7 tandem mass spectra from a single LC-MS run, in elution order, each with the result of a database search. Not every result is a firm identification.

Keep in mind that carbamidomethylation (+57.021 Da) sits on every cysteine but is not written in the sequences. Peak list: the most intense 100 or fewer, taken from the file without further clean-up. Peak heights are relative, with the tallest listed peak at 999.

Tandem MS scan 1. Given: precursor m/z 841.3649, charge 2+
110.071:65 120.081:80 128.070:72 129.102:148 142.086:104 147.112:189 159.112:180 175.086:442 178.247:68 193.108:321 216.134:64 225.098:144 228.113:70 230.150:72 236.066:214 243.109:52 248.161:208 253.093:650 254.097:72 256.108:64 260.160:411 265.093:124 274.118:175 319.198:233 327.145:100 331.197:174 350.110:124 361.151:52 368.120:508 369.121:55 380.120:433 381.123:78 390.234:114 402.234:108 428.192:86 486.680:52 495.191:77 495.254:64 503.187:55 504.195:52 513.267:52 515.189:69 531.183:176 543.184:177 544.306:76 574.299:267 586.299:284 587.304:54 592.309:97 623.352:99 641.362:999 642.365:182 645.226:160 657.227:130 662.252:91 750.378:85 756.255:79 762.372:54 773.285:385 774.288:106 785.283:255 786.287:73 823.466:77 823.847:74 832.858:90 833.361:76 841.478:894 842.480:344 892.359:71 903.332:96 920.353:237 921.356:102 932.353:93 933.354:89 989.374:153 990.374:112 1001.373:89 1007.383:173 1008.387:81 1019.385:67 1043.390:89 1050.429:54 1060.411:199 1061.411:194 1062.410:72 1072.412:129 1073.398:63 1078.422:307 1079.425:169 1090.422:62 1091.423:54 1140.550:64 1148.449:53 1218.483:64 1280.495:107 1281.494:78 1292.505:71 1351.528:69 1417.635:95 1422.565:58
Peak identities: no assignments
Rank 1: not identified

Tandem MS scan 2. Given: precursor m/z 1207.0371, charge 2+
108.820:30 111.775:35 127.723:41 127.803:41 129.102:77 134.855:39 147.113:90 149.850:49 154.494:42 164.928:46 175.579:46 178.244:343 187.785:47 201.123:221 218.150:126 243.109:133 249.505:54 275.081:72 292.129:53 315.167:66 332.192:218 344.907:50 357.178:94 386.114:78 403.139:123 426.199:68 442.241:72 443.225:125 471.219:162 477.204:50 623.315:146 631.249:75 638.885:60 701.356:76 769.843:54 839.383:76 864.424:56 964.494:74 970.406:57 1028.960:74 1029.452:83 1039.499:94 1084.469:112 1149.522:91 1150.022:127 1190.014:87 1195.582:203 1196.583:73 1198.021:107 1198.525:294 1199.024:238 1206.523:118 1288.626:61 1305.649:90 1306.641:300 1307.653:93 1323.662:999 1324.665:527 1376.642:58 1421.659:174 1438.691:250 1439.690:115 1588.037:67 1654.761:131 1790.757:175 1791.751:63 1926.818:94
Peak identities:
147.113 → y1 +K
218.150 → y2 +A
332.192 → y3 +N
623.315 → y5 +YQ
839.383 → y7 +SE
1039.499 → y9 +LS
1323.662 → y11 +QR
1438.691 → y12 +N(+0.98)
1654.761 → y14 +SE
1028.960 → y17++ +NCQ
1149.522 → y19++ +LQ
357.178 → b3 +DLQ
471.219 → b4 +N
631.249 → b5 +C
1790.757 → b15
129.102 → y1-H2O
315.167 → y3-NH3
442.241 → y4-H2O
443.225 → y4-NH3
1305.649 → y11-H2O
1306.641 → y11-NH3
1421.659 → y12-NH3
1084.469 → y18-NH3++
201.123 → a2
1198.021 → prec-H2O++
1198.525 → prec-NH3++
243.109 → QN internal
275.081 → NC internal
292.129 → YQ internal
403.139 → QNC internal
1150.022 → y19++ iso1
1199.024 → prec-NH3++ iso1
1307.653 → y11-NH3 iso1
1324.665 → y11 iso1
1439.690 → y12 iso1
1791.751 → b15 iso1
Rank 1: DLQNCQSEN(+0.98)QRLSSEYQNAK 0.99
Molecular formula: C96H153N31O40S | Monoisotopic mass: 2412.0612 Da | Precursor error: -0.6 ppm | Residues whose order the peaks leave open: L2-Q3, S7-E8, Q10-R11, L12-S13, S14-E15, Y16-Q17

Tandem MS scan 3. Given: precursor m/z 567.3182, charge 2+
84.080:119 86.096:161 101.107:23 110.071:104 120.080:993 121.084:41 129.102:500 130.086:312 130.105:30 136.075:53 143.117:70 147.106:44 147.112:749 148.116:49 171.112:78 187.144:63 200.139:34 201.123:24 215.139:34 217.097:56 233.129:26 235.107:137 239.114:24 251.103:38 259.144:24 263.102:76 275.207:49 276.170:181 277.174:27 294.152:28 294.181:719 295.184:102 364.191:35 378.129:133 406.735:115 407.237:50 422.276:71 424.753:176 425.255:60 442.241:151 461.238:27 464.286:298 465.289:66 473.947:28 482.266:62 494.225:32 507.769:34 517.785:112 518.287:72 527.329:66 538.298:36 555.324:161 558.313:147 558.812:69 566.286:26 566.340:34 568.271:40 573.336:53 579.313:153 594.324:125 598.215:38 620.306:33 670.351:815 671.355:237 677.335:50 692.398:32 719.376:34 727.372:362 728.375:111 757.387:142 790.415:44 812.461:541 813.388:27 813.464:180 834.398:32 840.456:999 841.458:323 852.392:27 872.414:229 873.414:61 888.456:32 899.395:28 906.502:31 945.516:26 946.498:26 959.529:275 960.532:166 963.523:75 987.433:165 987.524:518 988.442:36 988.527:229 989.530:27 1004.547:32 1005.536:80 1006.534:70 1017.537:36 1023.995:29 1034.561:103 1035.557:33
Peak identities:
147.112 → y1 +K
294.181 → y2 +F
464.286 → y4 +GI
579.313 → y5 +N(+0.98)
692.398 → y6 +L
424.753 → y7++ +R
963.523 → y8 +D
482.266 → y8++
1034.561 → y9 +A
517.785 → y9++
171.112 → b2 +VA
442.241 → b4 +DR
555.324 → b5 +L
670.351 → b6 +N(+0.98)
727.372 → b7 +G
364.191 → b7++
840.456 → b8 +I
987.524 → b9 +F
129.102 → y1-H2O
130.086 → y1-NH3
276.170 → y2-H2O
945.516 → y8-H2O
946.498 → y8-NH3
1017.537 → y9-NH3
538.298 → b5-NH3
143.117 → a2
527.329 → a5
812.461 → a8
959.529 → a9
558.313 → prec-H2O++
84.080 → immonium K-NH3
86.096 → immonium L/I
101.107 → immonium K
120.080 → immonium F
121.084 → immonium F iso1
130.105 → y1-H2O iso1
148.116 → y1 iso1
277.174 → y2-H2O iso1
295.184 → y2 iso1
425.255 → y7++ iso1
465.289 → y4 iso1
518.287 → y9++ iso1
558.812 → prec-H2O++ iso1
671.355 → b6 iso1
728.375 → b7 iso1
813.464 → a8 iso1
841.458 → b8 iso1
960.532 → a9 iso1
988.527 → b9 iso1
989.530 → b9 iso2
1035.557 → y9 iso1
Rank 1: VADRLN(+0.98)GIFK 0.99
Molecular formula: C51H84N14O15 | Monoisotopic mass: 1132.6241 Da | Precursor error: -1.9 ppm | Residues whose order the peaks leave open: none

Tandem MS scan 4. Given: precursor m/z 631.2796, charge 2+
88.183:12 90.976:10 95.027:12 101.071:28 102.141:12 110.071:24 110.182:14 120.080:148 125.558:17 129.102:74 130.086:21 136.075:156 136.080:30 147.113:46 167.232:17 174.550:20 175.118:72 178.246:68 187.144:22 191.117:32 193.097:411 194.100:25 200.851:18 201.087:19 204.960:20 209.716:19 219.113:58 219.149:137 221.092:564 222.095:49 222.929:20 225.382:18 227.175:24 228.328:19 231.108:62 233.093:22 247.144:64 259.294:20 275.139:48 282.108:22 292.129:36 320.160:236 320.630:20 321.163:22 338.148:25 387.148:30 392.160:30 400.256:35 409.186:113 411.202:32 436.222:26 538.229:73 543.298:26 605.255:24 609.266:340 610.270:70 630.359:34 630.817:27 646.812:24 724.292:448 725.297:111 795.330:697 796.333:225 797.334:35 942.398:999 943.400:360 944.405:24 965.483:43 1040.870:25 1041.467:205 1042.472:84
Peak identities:
175.118 → y1 +R
338.148 → y2 +M(+31.99)
409.186 → y3 +A
538.229 → y4 +E
609.266 → y5 +A
724.292 → y6 +D
795.330 → y7 +A
942.398 → y8 +F
1041.467 → y9 +V
221.092 → b2 +GY
320.160 → b3 +V
392.160 → y3-NH3
193.097 → a2
191.117 → FA-CO internal
201.087 → AE internal
219.113 → FA internal
219.149 → VF-CO internal
247.144 → VF internal
387.148 → ADAE internal
120.080 → immonium F
136.075 → immonium Y
194.100 → a2 iso1
222.095 → b2 iso1
321.163 → b3 iso1
610.270 → y5 iso1
725.297 → y6 iso1
796.333 → y7 iso1
797.334 → y7 iso2
943.400 → y8 iso1
944.405 → y8 iso2
1042.472 → y9 iso1
Rank 1: GYVFADAEAM(+31.99)R 0.90
Molecular formula: C54H80N14O19S | Monoisotopic mass: 1260.5445 Da | Precursor error: +0.1 ppm | Residues whose order the peaks leave open: G1-Y2

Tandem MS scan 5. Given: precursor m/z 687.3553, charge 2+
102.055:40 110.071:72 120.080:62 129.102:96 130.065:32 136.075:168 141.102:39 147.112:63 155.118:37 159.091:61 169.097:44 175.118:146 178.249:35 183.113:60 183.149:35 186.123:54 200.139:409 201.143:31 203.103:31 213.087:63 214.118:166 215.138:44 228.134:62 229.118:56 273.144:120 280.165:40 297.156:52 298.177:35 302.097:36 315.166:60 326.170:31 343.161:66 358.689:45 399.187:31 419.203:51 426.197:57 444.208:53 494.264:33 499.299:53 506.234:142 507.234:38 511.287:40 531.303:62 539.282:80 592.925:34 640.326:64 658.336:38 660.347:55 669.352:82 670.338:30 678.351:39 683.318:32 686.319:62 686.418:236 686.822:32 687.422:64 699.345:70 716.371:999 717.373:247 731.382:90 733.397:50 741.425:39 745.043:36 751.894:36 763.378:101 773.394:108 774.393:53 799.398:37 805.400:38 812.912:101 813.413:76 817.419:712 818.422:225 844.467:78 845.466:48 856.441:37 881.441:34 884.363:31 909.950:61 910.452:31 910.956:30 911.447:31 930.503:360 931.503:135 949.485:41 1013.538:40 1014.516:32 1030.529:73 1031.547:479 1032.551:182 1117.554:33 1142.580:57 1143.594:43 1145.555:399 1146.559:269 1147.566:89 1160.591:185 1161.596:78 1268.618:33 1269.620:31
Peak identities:
175.118 → y1 +R
419.203 → y3 +FN(-17.03)
506.234 → y4 +S
716.371 → y6 +PI
358.689 → y6++
817.419 → y7 +T
930.503 → y8 +L
1031.547 → y9 +T
1160.591 → y10 +E
214.118 → b3 +GGV
343.161 → b4 +E
444.208 → b5 +T
658.336 → b7 +LT
699.345 → y6-NH3
1013.538 → y9-H2O
1014.516 → y9-NH3
1142.580 → y10-H2O
426.197 → b5-H2O
539.282 → b6-H2O
640.326 → b7-H2O
186.123 → a3
315.166 → a4
678.351 → prec-H2O++
215.138 → TL internal
229.118 → VE internal
280.165 → PIS-H2O internal
298.177 → PIS internal
102.055 → immonium E
120.080 → immonium F
507.234 → y4 iso1
717.373 → y6 iso1
818.422 → y7 iso1
931.503 → y8 iso1
1032.551 → y9 iso1
1161.596 → y10 iso1
Rank 1: GGVETLTPISFN(-17.03)R 0.75

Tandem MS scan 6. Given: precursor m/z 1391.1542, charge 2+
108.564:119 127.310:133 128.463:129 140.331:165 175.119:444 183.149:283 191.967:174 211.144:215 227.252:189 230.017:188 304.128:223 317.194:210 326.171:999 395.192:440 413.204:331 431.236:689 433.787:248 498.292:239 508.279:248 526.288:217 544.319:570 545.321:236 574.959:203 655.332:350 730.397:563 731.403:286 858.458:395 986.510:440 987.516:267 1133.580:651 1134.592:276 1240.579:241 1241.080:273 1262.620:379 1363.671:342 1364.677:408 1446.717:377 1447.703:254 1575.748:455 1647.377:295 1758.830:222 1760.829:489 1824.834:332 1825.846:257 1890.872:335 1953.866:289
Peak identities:
175.119 → y1 +R
317.194 → y3 +AA
431.236 → y4 +N
544.319 → y5 +I
730.397 → y6 +W
858.458 → y7 +Q
986.510 → y8 +Q
1133.580 → y9 +F
1262.620 → y10 +E
1363.671 → y11 +T
1824.834 → y15
1953.866 → y16 +E
1446.717 → y12-CH4SO
1575.748 → y13-CH4SO
1760.829 → y15-CH4SO
183.149 → IP-CO internal
211.144 → IP internal
326.171 → PLD internal
413.204 → PLDS internal
526.288 → PLDSI internal
655.332 → PLDSIE internal
545.321 → y5 iso1
731.403 → y6 iso1
987.516 → y8 iso1
1134.592 → y9 iso1
1364.677 → y11 iso1
1825.846 → y15 iso1
Rank 1: MGIPLDSIEGQEM(+15.99)TEFQQWINAAR picked at isotope +1 0.98
Molecular formula: C120H186N32O40S2 | Monoisotopic mass: 2779.2946 Da | Residues whose order the peaks leave open: M1-I8, G10-M13

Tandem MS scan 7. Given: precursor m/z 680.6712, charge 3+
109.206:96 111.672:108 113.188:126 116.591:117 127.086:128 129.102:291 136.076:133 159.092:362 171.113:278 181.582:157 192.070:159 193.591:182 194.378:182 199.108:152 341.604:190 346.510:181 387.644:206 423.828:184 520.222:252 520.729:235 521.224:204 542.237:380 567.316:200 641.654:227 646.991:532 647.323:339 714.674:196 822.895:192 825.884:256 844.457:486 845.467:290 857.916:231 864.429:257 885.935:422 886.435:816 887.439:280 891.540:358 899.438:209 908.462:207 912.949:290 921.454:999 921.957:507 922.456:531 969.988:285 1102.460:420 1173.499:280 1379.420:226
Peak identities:
844.457 → y7
885.935 → y15++
921.454 → y16++ +A
969.988 → y17++ +P
646.991 → y17+++
199.108 → b2 +TP
129.102 → y1-H2O
912.949 → y16-NH3++
171.113 → a2
567.316 → PINEI internal
647.323 → y17+++ iso1
845.467 → y7 iso1
886.435 → y15++ iso1
921.957 → y16++ iso1
922.456 → y16++ iso2
Rank 1: TPAGLFTEVELPINEIMK and a calcium ion in place of two protons (+37.947 Da), position not fixed by the fragments 0.40

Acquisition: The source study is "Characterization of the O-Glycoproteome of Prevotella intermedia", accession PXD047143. The sample was prepared from Prevotella intermedia ATCC 25611 = DSM 20706. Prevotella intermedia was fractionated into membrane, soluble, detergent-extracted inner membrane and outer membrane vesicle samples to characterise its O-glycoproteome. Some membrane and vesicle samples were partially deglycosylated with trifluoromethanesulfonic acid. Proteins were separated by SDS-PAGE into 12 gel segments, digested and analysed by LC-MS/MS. Experimental condition: strain: ATCC 25611. Proteins were digested with trypsin. Instrument = Orbitrap Fusion Lumos.